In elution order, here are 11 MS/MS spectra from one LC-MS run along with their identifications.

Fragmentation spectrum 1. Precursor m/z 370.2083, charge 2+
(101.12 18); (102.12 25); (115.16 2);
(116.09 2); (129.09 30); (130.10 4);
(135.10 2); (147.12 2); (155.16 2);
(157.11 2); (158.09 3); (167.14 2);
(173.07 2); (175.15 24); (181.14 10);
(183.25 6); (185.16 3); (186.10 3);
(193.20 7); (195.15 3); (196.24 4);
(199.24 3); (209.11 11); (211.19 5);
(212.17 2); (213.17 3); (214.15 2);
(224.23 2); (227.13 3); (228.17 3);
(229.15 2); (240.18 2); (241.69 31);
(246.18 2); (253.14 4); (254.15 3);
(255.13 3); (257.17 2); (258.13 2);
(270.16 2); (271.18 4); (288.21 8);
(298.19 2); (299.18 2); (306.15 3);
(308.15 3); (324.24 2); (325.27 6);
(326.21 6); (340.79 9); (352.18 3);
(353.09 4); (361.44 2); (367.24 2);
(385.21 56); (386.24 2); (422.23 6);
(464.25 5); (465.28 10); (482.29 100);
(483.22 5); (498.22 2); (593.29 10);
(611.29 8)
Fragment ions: a2 at 101.12, b2 at 129.09, y1-H2O at 157.11, y1-NH3 at 158.09, y1 at 175.15, b3-H2O at 240.18, y4²⁺ at 241.69, y2-NH3 at 271.18, y2 at 288.21, y3 at 385.21, y3 M+1 at 386.24, y4-NH3 at 465.28, y4 at 482.29, y4 M+1 at 483.22, y5-H2O at 593.29, y5 at 611.29
Putative peptide: GAEPPLR
Match confidence: almost certain, 99%
PTMs: none
Molecular formula: C32H54N10O10
Theoretical neutral mass: 738.4024 Da
Mass error: -0.5 ppm
Share of listed intensity explained: 63%
Bond coverage: 5 of 6
Precursor neutral mass: 738.402 Da

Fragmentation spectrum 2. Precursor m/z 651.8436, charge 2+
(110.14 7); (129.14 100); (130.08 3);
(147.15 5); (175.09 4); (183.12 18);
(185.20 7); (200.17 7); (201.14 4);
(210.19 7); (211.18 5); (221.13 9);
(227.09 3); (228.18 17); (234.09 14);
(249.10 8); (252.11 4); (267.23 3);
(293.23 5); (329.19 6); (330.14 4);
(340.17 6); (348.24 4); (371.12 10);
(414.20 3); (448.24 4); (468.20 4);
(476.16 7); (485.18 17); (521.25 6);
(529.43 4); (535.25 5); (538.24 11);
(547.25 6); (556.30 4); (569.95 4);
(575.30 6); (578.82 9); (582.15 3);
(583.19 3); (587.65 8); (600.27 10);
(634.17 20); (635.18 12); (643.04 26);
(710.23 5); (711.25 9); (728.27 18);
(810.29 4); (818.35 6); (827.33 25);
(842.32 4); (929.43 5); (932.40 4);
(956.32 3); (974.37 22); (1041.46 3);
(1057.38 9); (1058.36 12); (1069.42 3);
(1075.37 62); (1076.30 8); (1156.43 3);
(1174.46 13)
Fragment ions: H immonium at 110.14, y1-H2O at 129.14, y1 at 147.15, a2 at 200.17, b2-H2O at 210.19, b2 at 228.18, y2 at 234.09, b3 at 329.19, y3 at 371.12, y7²⁺ at 414.20, a4 at 448.24, y4-NH3 at 468.20, b4 at 476.16, y4 at 485.18, y9²⁺ at 538.24, a5 at 547.25, b5 at 575.30, b10²⁺ or y10-H2O²⁺ at 578.82, y5-H2O at 582.15, y5 at 600.27, precursor-H2O²⁺ at 643.04, y6-H2O at 710.23, y6-NH3 at 711.25, y6 at 728.27, y7-NH3 at 810.29, b7 at 818.35, y7 at 827.33, b8 at 932.40, y8-H2O at 956.32, y8 at 974.37, a9 at 1041.46, y9-H2O at 1057.38, y9-NH3 at 1058.36, b9 at 1069.42, y9 at 1075.37, y9 M+1 at 1076.30, y10 at 1174.46
Putative peptide: KVTFVQDNHSK
Match confidence: almost certain, 99%
PTMs: none
Molecular formula: C57H91N17O18
Theoretical neutral mass: 1301.6728 Da
Mass error: -0.1 ppm
Share of listed intensity explained: 75%
Bond coverage: 10 of 10
Precursor neutral mass: 1301.673 Da

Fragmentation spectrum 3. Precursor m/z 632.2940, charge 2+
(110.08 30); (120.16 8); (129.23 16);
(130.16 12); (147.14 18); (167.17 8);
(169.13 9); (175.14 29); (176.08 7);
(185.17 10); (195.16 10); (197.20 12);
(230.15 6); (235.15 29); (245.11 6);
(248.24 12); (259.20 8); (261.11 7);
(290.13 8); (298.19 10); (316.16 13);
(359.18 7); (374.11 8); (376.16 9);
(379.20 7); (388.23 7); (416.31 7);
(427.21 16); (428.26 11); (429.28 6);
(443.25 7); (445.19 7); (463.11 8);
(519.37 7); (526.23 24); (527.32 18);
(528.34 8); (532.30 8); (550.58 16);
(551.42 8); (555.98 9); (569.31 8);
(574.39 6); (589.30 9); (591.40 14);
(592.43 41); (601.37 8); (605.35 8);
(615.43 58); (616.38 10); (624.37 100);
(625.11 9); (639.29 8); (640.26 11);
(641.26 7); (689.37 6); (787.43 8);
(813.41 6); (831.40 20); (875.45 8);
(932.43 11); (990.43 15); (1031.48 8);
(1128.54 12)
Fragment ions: H immonium at 110.08, F immonium at 120.16, y1 at 175.14, a2 at 248.24, b2-NH3 at 259.20, y2 at 290.13, b3-NH3 at 374.11, y3 at 427.21, y4 at 526.23, b5 at 625.11, y5 at 639.29
Putative peptide: QM(+15.99)DSFIVHDR
Match confidence: highly likely, 90%
PTMs: oxidation on M2
Molecular formula: C53H82N16O18S
Theoretical neutral mass: 1262.5714 Da
Mass error: +1.6 ppm
Share of listed intensity explained: 19%
Bond coverage: 5 of 9
Precursor neutral mass: 1262.573 Da

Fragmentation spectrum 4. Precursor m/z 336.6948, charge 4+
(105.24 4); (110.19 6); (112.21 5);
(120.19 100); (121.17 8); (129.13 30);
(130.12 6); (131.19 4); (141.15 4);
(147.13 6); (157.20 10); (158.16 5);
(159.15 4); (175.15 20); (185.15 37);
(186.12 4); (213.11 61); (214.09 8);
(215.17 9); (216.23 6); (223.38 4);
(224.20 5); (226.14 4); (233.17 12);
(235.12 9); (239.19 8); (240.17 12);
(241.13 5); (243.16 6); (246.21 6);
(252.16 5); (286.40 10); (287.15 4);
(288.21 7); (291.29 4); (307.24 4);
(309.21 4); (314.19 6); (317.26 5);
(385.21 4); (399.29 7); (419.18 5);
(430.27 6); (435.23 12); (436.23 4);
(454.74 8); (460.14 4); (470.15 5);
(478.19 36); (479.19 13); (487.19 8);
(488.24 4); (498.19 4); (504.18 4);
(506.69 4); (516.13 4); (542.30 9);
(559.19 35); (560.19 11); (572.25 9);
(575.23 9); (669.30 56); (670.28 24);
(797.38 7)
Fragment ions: F immonium at 120.19, y1-H2O at 157.20, y1 at 175.15, a2 at 233.17, y2 at 288.21, y6²⁺ at 399.29, b4 at 419.18, y3 at 435.23, y3 M+1 at 436.23, y8²⁺ at 506.69, y9²⁺ at 542.30, y4 at 572.25, y5 at 669.30, y5 M+1 at 670.28, y6 at 797.38
Putative peptide: FIASQKPHFIR
Match confidence: almost certain, 99%
PTMs: none
Molecular formula: C64H98N18O14
Theoretical neutral mass: 1342.7510 Da
Mass error: -0.7 ppm
Share of listed intensity explained: 38%
Bond coverage: 9 of 10
Precursor neutral mass: 1342.750 Da

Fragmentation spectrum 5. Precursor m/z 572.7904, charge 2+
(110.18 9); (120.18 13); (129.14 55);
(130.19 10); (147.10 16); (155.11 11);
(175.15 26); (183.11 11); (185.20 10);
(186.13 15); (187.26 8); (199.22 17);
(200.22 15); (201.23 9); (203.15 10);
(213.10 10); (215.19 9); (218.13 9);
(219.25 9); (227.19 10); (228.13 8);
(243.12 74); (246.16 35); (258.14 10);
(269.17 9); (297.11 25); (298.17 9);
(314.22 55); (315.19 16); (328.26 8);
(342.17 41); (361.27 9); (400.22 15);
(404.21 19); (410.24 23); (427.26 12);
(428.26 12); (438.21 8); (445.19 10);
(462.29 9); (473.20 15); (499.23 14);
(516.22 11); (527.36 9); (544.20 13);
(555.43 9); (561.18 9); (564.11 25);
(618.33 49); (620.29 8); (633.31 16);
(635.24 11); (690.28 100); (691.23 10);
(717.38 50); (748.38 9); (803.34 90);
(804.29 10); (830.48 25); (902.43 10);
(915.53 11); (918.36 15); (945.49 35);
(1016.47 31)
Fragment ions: b2 or y1-H2O at 129.14, y1 at 147.10, a3 at 215.19, y2 at 218.13, b3 at 243.12, a4 at 314.22, b4 at 342.17, y3 at 404.21, a5 at 427.26, b5-NH3 at 438.21, y6 at 633.31, y7 at 690.28, y7 M+1 at 691.23, y8 at 803.34, y8 M+1 at 804.29, y9 at 902.43, y10 at 1016.47
Putative peptide: AGNVIGGGDWAK
Match confidence: almost certain, 99%
PTMs: none
Molecular formula: C50H77N15O16
Theoretical neutral mass: 1143.5673 Da
Mass error: -0.9 ppm
Share of listed intensity explained: 44%
Bond coverage: 8 of 11
Precursor neutral mass: 1143.566 Da

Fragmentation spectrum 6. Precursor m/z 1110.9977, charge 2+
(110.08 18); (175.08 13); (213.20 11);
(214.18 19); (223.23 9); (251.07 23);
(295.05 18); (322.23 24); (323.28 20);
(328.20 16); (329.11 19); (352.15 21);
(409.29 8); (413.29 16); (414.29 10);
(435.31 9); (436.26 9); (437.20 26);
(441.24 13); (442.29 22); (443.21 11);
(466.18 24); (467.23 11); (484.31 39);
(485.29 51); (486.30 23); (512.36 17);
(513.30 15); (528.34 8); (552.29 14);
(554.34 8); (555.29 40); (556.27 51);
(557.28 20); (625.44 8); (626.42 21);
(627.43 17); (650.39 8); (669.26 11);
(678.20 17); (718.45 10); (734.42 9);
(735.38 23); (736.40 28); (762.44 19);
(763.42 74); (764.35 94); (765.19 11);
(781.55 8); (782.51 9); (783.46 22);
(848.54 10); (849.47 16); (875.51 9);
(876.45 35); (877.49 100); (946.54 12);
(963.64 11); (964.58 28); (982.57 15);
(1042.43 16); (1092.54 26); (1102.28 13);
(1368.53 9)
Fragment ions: y1 at 175.08, b2 at 295.05, b3 at 352.15, a4 at 437.20, y3 at 466.18, a6 at 625.44, y5 at 678.20, b7-H2O at 734.42, y12²⁺ or b7-NH3 at 735.38, y8 at 1042.43, precursor-H2O²⁺ at 1102.28, y11 at 1368.53
Putative peptide: FM(+15.99)GITSVTPNDSYNPDYQR
Match confidence: highly likely, 90%
PTMs: oxidation on M2
Molecular formula: C96H141N25O34S
Theoretical neutral mass: 2219.9793 Da
Mass error: +0.7 ppm
Share of listed intensity explained: 15%
Bond coverage: 7 of 18
Precursor neutral mass: 2219.981 Da

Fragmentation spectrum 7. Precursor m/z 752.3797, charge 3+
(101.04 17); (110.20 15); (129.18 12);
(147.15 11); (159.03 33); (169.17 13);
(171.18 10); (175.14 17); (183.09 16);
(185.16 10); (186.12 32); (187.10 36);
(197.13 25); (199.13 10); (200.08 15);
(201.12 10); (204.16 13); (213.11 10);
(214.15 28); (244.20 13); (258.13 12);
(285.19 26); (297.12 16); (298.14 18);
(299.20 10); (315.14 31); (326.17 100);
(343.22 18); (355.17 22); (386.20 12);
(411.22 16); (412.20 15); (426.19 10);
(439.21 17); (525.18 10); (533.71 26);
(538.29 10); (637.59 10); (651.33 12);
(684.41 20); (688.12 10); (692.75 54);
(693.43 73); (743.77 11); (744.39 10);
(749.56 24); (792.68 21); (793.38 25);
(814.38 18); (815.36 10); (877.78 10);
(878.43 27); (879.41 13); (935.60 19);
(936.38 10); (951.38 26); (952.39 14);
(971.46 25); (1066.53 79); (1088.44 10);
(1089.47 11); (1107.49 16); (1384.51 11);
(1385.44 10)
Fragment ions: H immonium at 110.20, a2 at 159.03, b2-H2O at 169.17, y1 at 175.14, b2 at 187.10, b3-H2O at 297.12, b3-NH3 at 298.14, b3 at 315.14, y5²⁺ at 326.17, b4 at 386.20, y4 at 538.29, y5 at 651.33, y11²⁺ at 692.75, y12²⁺ at 749.56, y13²⁺ at 793.38, y6 at 814.38, y6 M+1 at 815.36, y15²⁺ at 878.43, y16²⁺ at 935.60, y17²⁺ at 971.46, y8 at 1088.44
Putative peptide: DAQADGLSLPAQHHYLYISR
Match confidence: almost certain, 99%
PTMs: none
Molecular formula: C100H151N29O31
Theoretical neutral mass: 2254.1131 Da
Mass error: +1.9 ppm
Share of listed intensity explained: 41%
Bond coverage: 12 of 19
Precursor neutral mass: 2254.117 Da

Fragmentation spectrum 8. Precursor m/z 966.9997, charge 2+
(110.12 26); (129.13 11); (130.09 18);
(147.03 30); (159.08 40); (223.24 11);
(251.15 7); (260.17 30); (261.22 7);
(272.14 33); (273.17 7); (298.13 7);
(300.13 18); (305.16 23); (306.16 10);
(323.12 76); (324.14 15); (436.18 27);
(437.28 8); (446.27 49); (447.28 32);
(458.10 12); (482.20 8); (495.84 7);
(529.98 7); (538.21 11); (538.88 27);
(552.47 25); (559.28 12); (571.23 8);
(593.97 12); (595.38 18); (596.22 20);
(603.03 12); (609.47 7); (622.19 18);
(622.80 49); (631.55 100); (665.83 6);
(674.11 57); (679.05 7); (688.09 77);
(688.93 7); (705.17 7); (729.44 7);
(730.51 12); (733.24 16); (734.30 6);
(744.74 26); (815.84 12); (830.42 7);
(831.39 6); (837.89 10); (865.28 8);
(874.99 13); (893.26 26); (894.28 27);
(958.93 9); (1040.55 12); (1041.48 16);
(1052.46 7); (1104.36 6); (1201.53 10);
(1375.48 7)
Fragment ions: H immonium at 110.12, y1-H2O at 129.13, y1-NH3 at 130.09, y1 at 147.03, W immonium at 159.08, y2 at 260.17, b3-H2O at 305.16, b3 at 323.12, b4 at 436.18, b4 M+1 at 437.28, y3 at 446.27, b8²⁺ at 495.84, b9²⁺ at 552.47, y4 at 559.28, b5 at 596.22, b10²⁺ at 603.03, b11²⁺ at 631.55, b12²⁺ at 688.09, a6 at 705.17, y6 at 729.44, b6 at 733.24, b6 M+1 at 734.30, y7 at 830.42, a7 at 865.28, b7 at 893.26, precursor-NH3²⁺ at 958.93, y9 at 1040.55
Putative peptide: NAHIC(+57.02)HC(+57.02)PITGLIWIK
Match confidence: almost certain, 99%
PTMs: carbamidomethylation on C5 and carbamidomethylation on C7
Molecular formula: C87H137N25O21S2
Theoretical neutral mass: 1931.9862 Da
Mass error: -0.7 ppm
Share of listed intensity explained: 56%
Bond coverage: 13 of 15
Precursor neutral mass: 1931.985 Da

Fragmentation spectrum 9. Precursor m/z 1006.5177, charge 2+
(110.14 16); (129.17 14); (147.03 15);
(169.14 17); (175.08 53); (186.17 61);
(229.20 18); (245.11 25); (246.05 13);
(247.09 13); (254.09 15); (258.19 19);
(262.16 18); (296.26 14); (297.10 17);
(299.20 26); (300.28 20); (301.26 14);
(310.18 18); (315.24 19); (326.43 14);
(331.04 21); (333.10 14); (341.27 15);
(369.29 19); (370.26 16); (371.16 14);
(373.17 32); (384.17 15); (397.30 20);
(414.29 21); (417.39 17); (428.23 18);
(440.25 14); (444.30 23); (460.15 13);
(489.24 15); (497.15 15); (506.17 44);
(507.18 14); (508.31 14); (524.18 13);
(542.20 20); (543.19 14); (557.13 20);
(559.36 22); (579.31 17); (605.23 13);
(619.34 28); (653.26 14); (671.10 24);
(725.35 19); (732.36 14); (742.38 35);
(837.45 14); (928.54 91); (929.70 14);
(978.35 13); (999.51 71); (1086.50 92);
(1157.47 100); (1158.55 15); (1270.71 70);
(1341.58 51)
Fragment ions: b2-NH3 at 169.14, y1 at 175.08, b2 at 186.17, b3 at 299.20, b4-NH3 at 397.30, b4 at 414.29, y4-NH3 at 489.24, y4 at 506.17, y4 M+1 at 507.18, y11²⁺ at 579.31, y5 at 619.34, b6-H2O at 653.26, b6 at 671.10, b7-NH3 at 725.35, y6 at 732.36, b7 at 742.38, b8-H2O at 837.45, y8 at 928.54, y8 M+1 at 929.70, y9 at 999.51, y10 at 1086.50, y11 at 1157.47, y11 M+1 at 1158.55, y12 at 1270.71, y13 at 1341.58
Putative peptide: ANIDEQALASAPVIISEDR
Match confidence: almost certain, 99%
PTMs: none
Molecular formula: C85H142N24O32
Theoretical neutral mass: 2011.0222 Da
Mass error: -0.7 ppm
Share of listed intensity explained: 59%
Bond coverage: 13 of 18
Precursor neutral mass: 2011.021 Da

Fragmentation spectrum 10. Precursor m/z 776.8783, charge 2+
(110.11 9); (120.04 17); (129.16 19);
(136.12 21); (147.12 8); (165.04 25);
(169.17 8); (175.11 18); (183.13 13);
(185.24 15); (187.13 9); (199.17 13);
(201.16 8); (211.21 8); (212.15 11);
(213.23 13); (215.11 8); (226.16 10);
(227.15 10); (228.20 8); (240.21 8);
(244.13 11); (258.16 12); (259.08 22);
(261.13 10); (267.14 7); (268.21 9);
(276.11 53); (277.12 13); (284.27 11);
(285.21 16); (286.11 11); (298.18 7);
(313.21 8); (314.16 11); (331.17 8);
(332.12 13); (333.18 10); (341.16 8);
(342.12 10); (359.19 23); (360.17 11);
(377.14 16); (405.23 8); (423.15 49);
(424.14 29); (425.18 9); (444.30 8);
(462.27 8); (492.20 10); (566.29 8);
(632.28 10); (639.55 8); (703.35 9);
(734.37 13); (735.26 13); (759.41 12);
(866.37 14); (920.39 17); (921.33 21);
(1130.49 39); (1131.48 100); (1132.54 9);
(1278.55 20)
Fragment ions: y1 at 175.11, b2-H2O at 258.16, b2-NH3 at 259.08, b2 at 276.11, y3-H2O at 359.19, y3 at 377.14, b3-H2O at 405.23, b3 at 423.15, y4 at 492.20, y10²⁺ at 566.29, y11²⁺ at 639.55, y12²⁺ or b6-NH3 at 703.35, y6 at 734.37, y8 at 920.39, y10 at 1130.49
Putative peptide: M(+15.99)QFPISVIEDMAR
Match confidence: almost certain, 99%
PTMs: oxidation on M1
Molecular formula: C67H109N17O21S2
Theoretical neutral mass: 1551.7425 Da
Mass error: -0.3 ppm
Share of listed intensity explained: 31%
Bond coverage: 7 of 12
Precursor neutral mass: 1551.742 Da

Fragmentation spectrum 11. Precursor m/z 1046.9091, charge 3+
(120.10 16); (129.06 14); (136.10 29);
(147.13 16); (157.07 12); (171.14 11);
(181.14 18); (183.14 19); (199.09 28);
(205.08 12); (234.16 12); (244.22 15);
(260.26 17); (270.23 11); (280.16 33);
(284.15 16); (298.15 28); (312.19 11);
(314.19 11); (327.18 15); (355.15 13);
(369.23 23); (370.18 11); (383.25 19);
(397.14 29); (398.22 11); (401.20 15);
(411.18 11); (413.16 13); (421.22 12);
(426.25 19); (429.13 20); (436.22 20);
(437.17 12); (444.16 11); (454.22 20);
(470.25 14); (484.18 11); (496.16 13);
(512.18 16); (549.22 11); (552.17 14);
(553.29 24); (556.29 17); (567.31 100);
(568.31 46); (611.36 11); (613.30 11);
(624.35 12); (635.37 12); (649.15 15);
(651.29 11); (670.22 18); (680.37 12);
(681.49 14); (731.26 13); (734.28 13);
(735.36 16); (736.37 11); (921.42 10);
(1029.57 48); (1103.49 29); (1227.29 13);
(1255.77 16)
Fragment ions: y1-H2O at 129.06, y1 at 147.13, a2 at 205.08, y2 at 260.26, b3-H2O at 312.19, b4-H2O at 413.16, y4 at 470.25, b5-H2O at 512.18, y5 at 567.31, y5 M+1 at 568.31, b6-H2O at 611.36, y6 at 680.37, y19²⁺ at 1029.57, y23²⁺ at 1227.29, y24²⁺ at 1255.77
Putative peptide: TMPTVVGPEGLPSETEIAQSLAHLLPPILK
Match confidence: highly likely, 90%
PTMs: none
Molecular formula: C142H236N34O43S
Theoretical neutral mass: 3137.7046 Da
Mass error: +0.3 ppm
Share of listed intensity explained: 31%
Bond coverage: 8 of 29
Precursor neutral mass: 3137.705 Da

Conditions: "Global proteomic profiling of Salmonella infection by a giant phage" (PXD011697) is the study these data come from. Sampled organism(s): Salmonella phage SPN3US. Cleaved with trypsin. Analysis was carried out on Orbitrap Fusion Lumos. Fragment m/z values are accurate only to about 0.5.